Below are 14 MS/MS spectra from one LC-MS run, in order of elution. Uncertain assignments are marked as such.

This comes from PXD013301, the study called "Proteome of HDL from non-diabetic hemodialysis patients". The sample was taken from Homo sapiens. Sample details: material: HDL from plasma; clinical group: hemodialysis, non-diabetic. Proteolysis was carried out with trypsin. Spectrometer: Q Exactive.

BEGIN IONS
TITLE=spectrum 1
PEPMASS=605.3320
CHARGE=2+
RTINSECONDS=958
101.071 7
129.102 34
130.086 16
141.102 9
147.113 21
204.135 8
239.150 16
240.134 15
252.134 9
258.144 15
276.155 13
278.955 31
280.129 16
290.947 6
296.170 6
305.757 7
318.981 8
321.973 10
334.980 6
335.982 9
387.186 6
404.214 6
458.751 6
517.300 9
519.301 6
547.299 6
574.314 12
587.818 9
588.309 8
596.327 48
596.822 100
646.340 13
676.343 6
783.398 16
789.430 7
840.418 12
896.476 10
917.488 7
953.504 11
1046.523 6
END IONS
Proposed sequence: QKLH[+57.0215]ELQEK
Match confidence: 0.70
Could also be: none
Annotation:
147.113 y1 +K
276.155 y2 +E
404.214 y3 +Q
517.300 y4 +L
646.340 y5 +E
840.418 y6 +H[+57.0215]
953.504 y7 +L
129.102 y1-H2O
130.086 y1-NH3
258.144 y2-H2O
387.186 y3-NH3
239.150 b2-H2O
240.134 b2-NH3
547.299 b4-NH3
676.343 b5-NH3
789.430 b6-NH3
917.488 b7-NH3
458.751 b7-H2O²⁺
1046.523 b8-NH3
101.071 a1
596.327 parent-H2O²⁺
596.822 parent-NH3²⁺

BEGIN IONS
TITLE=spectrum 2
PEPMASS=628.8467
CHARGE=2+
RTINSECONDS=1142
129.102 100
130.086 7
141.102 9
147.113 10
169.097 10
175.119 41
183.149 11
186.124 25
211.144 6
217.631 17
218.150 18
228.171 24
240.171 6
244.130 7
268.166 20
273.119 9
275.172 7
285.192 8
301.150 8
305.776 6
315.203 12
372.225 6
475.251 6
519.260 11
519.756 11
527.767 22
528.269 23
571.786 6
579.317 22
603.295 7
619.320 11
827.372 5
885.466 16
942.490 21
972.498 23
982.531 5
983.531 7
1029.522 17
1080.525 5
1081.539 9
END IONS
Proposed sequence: VKSPELQAE[+57.0215]AK
Match confidence: 0.65
Could also be: none
Annotation:
147.113 y1 +K
218.150 y2 +A
475.251 y4 +AE[+57.0215]
942.490 y8
1029.522 y9 +S
579.317 y10²⁺ +K
228.171 b2 +VK
315.203 b3 +S
129.102 y1-H2O
130.086 y1-NH3
211.144 b2-NH3

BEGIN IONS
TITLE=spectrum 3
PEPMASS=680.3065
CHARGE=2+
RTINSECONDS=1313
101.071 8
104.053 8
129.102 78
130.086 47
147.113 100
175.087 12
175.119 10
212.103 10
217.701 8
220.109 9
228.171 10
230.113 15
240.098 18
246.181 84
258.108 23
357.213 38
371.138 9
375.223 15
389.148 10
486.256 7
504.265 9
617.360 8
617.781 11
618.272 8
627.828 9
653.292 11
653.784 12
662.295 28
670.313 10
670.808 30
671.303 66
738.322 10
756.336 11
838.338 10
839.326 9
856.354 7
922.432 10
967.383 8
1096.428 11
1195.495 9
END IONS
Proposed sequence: QEMSKDLEEVK with an aluminium ion in place of three protons (+23.958 Da) (unlocalised)
Match confidence: 0.90
Could also be: none
Annotation:
147.113 y1 +K
246.181 y2 +V
375.223 y3 +E
504.265 y4 +E
756.336 y6 +D[+23.9581]L
258.108 b2 +QE
389.148 b3 +M
129.102 y1-H2O
130.086 y1-NH3
228.171 y2-H2O
357.213 y3-H2O
486.256 y4-H2O
738.322 y6-H2O
240.098 b2-H2O
371.138 b3-H2O
838.338 b7-H2O
839.326 b7-NH3
967.383 b8-H2O
1096.428 b9-H2O
1195.495 b10-H2O
101.071 a1
230.113 a2
671.303 parent-H2O²⁺
104.053 immonium M

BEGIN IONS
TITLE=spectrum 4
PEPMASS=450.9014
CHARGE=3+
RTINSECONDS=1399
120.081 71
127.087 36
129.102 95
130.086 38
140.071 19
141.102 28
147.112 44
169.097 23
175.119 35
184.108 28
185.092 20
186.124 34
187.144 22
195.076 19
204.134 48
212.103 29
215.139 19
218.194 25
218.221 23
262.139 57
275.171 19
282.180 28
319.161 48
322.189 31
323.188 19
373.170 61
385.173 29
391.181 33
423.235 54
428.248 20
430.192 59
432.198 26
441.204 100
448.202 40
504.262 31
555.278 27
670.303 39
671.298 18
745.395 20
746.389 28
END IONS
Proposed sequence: [+57.0215]-LKEFGNTLEDK
Match confidence: 0.60
Could also be: LK[+57.0215]EFGNTLEDK, probability 0.10
The peaks do not settle the modification site.
Annotation for the leading candidate:
147.112 y1 +K
262.139 y2 +D
391.181 y3 +E
504.262 y4 +L
428.248 b3 +[+57.0215]-LKE
129.102 y1-H2O
130.086 y1-NH3
373.170 y3-H2O
282.180 b2-NH3
141.102 b2-H2O²⁺
120.081 immonium F

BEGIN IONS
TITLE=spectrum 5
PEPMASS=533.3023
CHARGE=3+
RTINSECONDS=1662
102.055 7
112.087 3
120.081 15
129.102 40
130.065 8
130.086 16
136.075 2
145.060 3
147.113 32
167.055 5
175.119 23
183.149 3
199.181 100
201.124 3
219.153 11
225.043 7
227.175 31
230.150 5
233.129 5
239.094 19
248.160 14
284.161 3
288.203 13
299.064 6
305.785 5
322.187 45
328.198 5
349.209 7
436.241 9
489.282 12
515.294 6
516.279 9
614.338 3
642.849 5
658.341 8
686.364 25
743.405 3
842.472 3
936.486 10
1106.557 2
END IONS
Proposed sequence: LLSGGNTLH[+57.0215]LVSTTK
Match confidence: 0.70
Could also be: none
Annotation:
147.113 y1 +K
248.160 y2 +T
349.209 y3 +T
436.241 y4 +S
842.472 y7 +H[+57.0215]LV
614.338 y11²⁺
642.849 y12²⁺ +G
686.364 y13²⁺ +S
227.175 b2 +LL
129.102 y1-H2O
130.086 y1-NH3
230.150 y2-H2O
199.181 a2
145.060 int(SG)
201.124 int(LS)

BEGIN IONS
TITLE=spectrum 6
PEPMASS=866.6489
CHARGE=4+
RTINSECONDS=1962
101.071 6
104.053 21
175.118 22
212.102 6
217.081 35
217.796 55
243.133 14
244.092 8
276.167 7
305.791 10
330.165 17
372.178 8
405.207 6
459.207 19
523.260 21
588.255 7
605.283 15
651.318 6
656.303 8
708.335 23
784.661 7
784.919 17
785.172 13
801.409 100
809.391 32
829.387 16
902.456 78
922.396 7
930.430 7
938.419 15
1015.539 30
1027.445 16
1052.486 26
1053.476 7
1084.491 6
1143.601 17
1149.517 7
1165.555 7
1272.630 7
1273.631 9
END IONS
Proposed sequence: TEGRPDM[+15.9949]KTELFSSSC[+57.0215]PGGIMLNETGQGYQR via the M+1 peak
Match confidence: 0.60
Could also be: TEGRPDMKTELFSSSC[+57.0215]P[+15.9949]GGIMLNETGQGYQR via the M+1 peak, probability 0.20; TEGRPDMKTELFSSSC[+57.0215]PGGIM[+15.9949]LNETGQGYQR via the M+1 peak, probability 0.05
The peaks do not settle the modification site.
Annotation for the leading candidate:
175.118 y1 +R
523.260 y4 +GYQ
651.318 y5 +Q
708.335 y6 +G
809.391 y7 +T
938.419 y8 +E
1052.486 y9 +N
1165.555 y10 +L
656.303 b6
1027.445 b19²⁺
1149.517 b21²⁺ +IM
212.102 int(PGG)
101.071 immonium Q
104.053 immonium M

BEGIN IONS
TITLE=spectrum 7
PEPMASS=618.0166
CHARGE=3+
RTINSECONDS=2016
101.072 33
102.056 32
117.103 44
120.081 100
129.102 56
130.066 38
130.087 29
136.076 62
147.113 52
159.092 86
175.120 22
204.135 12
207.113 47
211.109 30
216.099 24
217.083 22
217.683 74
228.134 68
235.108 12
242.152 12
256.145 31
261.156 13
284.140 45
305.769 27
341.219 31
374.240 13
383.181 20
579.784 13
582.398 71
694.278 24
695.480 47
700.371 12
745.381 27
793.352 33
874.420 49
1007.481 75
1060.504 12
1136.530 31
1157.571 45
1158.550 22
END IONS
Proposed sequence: KIVQILPWEQNEQVK
Match confidence: 0.99
Could also be: none
Modified residues: none
Formula: C85H138N22O24
Calculated monoisotopic mass: 1851.0254 Da
Residues whose order the peaks leave open: K1-I5, Q10-E12, Q13-V14
Annotation:
147.113 y1 +K
374.240 y3 +QV
745.381 y6 +QNE
874.420 y7 +E
1060.504 y8 +W
1157.571 y9 +P
582.398 b5
695.480 b6 +L
129.102 y1-H2O
130.087 y1-NH3
341.219 int(IVQ)
101.072 immonium Q
102.056 immonium E
159.092 immonium W

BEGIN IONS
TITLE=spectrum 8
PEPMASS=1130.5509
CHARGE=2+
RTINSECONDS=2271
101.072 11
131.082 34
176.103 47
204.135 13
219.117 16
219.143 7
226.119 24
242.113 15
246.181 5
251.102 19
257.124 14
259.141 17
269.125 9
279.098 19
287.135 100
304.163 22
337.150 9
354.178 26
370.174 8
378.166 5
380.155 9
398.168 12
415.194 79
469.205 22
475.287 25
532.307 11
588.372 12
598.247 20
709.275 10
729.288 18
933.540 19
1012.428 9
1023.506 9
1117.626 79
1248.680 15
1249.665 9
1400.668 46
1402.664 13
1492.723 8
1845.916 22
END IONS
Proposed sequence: GTQQPQQDEMPSPTFLTQVK
Match confidence: 0.90
Could also be: none
Modified residues: none
Formula: C97H154N26O34S
Calculated monoisotopic mass: 2259.0841 Da
Residues whose order the peaks leave open: G1-Q3, P5-Q7, D8-E9, P11-S12, P13-F15, T17-Q18, V19-K20
Annotation:
246.181 y2 +VK
475.287 y4 +TQ
588.372 y5 +L
933.540 y8 +PTF
1117.626 y10 +PS
1492.723 y13 +DEM
1845.916 y16 +PQQ
287.135 b3 +GTQ
415.194 b4 +Q
1012.428 b9
269.125 b3-H2O
398.168 b4-NH3
131.082 a2
259.141 a3
226.119 int(QP)
257.124 int(QQ)
354.178 int(QQP)
469.205 int(PQQD)
598.247 int(PQQDE)
729.288 int(PQQDEM)
101.072 immonium Q

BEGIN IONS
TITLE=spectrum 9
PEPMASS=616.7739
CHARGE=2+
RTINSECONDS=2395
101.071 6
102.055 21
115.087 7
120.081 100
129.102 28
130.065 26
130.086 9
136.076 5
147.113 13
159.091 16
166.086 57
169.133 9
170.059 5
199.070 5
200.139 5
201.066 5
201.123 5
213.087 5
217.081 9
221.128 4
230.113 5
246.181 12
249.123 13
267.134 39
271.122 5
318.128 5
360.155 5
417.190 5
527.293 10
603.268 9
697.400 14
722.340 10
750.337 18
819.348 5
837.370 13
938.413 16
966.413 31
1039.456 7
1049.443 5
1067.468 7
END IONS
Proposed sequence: MREWFSETF
Match confidence: 0.99
Could also be: none
Modified residues: none
Formula: C57H77N13O16S
Calculated monoisotopic mass: 1231.5332 Da
Residues whose order the peaks leave open: M1-E3
Annotation:
166.086 y1 +F
267.134 y2 +T
417.190 b3 +MRE
603.268 b4 +W
750.337 b5 +F
837.370 b6 +S
966.413 b7 +E
1067.468 b8 +T
249.123 y2-H2O
271.122 b2-NH3
1049.443 b8-H2O
722.340 a5
938.413 a7
199.070 int(SE-H2O)
217.081 int(SE)
318.128 int(SET)
102.055 immonium E
120.081 immonium F
159.091 immonium W

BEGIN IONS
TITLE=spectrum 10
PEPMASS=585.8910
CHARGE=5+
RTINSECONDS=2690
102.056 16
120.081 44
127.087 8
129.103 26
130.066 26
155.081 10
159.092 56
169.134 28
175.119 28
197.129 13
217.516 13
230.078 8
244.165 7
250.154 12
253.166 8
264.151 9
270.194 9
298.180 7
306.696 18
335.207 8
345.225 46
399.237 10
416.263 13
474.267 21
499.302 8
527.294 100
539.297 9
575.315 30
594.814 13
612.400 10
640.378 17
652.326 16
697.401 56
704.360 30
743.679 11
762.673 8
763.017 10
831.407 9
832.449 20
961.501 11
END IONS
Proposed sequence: LREQLGPVTQEFWDNLEKETEGLR + a potassium ion in place of a proton (+37.956 Da) (site open)
Match confidence: 0.90
Could also be: none
Annotation:
175.119 y1 +R
345.225 y3 +GL
474.267 y4 +E
575.315 y5 +T
704.360 y6 +E
832.449 y7 +K
961.501 y8 +E
594.814 y10²⁺ +NL
652.326 y11²⁺ +D
743.679 y18³⁺
270.194 b2 +LR
399.237 b3 +E
527.294 b4 +Q
264.151 b4²⁺
640.378 b5 +L
697.401 b6 +G
253.166 b2-NH3
127.087 b2-NH3²⁺
499.302 a4
155.081 int(GP)
169.134 int(PV-CO)
197.129 int(PV)
230.078 int(DN)
102.056 immonium E
120.081 immonium F
159.092 immonium W

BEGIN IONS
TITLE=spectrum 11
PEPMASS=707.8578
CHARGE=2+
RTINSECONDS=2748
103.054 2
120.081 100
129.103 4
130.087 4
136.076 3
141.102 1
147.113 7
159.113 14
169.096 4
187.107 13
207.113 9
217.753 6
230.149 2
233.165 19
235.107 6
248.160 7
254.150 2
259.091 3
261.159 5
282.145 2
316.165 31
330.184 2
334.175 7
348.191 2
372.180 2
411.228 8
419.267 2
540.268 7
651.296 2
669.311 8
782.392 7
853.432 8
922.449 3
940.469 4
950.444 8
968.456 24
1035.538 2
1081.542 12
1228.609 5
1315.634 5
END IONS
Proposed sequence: VSFLS[+27.9949]ALEEYTK
Match confidence: 0.90
Could also be: none
Modified residues: formylation on S5
Formula: C65H99N13O22
Calculated monoisotopic mass: 1413.7028 Da
Residues whose order the peaks leave open: none
Annotation:
147.113 y1 +K
248.160 y2 +T
411.228 y3 +Y
540.268 y4 +E
669.311 y5 +E
782.392 y6 +L
853.432 y7 +A
968.456 y8 +S[+27.9949]
1081.542 y9 +L
1228.609 y10 +F
1315.634 y11 +S
187.107 b2 +VS
334.175 b3 +F
129.103 y1-H2O
130.087 y1-NH3
230.149 y2-H2O
651.296 y5-H2O
950.444 y8-H2O
169.096 b2-H2O
316.165 b3-H2O
159.113 a2
207.113 int(SF-CO)
233.165 int(FL-CO)
235.107 int(SF)
259.091 int(EE)
261.159 int(FL)
330.184 int(SFL-H2O)
348.191 int(SFL)
120.081 immonium F
136.076 immonium Y

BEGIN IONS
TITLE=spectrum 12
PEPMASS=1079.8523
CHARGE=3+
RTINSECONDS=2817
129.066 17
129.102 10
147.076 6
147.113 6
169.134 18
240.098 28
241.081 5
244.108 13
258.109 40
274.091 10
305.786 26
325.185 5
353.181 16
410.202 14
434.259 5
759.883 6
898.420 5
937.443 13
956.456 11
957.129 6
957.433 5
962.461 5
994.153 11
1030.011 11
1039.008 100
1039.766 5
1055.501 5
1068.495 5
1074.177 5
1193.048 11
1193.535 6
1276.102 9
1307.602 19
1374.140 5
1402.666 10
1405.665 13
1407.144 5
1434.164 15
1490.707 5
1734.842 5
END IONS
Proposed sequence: EQLGPVTQEFWDNLEKETEGLRQEM[+15.9949]SK
Match confidence: 0.35
Could also be: none
Annotation:
147.113 y1 +K
1193.048 y19²⁺
1307.602 y21²⁺ +TQ
1405.665 y23²⁺ +PV
1434.164 y24²⁺ +G
956.456 y24³⁺
1490.707 y25²⁺ +L
258.109 b2 +EQ
129.102 y1-H2O
240.098 b2-H2O
241.081 b2-NH3
353.181 b3-H2O
410.202 b4-H2O
1074.177 parent-NH3³⁺

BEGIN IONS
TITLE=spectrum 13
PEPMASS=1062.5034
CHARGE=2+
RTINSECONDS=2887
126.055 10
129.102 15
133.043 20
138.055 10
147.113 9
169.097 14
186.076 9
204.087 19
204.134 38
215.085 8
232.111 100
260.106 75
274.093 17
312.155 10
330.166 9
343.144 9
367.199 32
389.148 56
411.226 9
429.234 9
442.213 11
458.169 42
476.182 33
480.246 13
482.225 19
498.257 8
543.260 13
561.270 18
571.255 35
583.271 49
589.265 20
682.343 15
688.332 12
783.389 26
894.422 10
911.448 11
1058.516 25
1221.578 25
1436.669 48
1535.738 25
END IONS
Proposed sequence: C[+57.0215]VESLVSQYFQTVTDYGK
Match confidence: 0.99
Could also be: none
Modified residues: carbamidomethylation on C1
Formula: C94H142N22O32S
Calculated monoisotopic mass: 2122.9881 Da
Residues whose order the peaks leave open: C1-V2, S7-Q8
Annotation:
147.113 y1 +K
204.134 y2 +G
367.199 y3 +Y
482.225 y4 +D
583.271 y5 +T
682.343 y6 +V
783.389 y7 +T
911.448 y8 +Q
1058.516 y9 +F
1221.578 y10 +Y
1436.669 y12 +SQ
1535.738 y13 +V
260.106 b2 +C[+57.0215]V
389.148 b3 +E
476.182 b4 +S
589.265 b5 +L
688.332 b6 +V
129.102 y1-H2O
894.422 y8-NH3
458.169 b4-H2O
571.255 b5-H2O
133.043 a1
232.111 a2
561.270 a5
312.155 int(ESL-H2O)
330.166 int(ESL)
429.234 int(VESL)

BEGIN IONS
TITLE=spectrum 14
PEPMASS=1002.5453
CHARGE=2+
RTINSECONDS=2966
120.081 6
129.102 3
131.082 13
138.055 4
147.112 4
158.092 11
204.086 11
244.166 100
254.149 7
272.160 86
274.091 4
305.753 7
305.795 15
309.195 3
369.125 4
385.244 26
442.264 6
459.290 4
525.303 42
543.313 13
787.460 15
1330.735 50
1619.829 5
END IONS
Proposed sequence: [+57.0215]-TILGTMPAFEVSLQALQK
Match confidence: 0.40
Could also be: none
Annotation:
147.112 y1 +K
459.290 y4 +ALQ
787.460 y7 +SLQ
1330.735 y12
1619.829 y15 +GTM
272.160 b2 +[+57.0215]-TI
385.244 b3 +L
442.264 b4 +G
543.313 b5 +T
129.102 y1-H2O
254.149 b2-H2O
525.303 b5-H2O
131.082 a1
244.166 a2
120.081 immonium F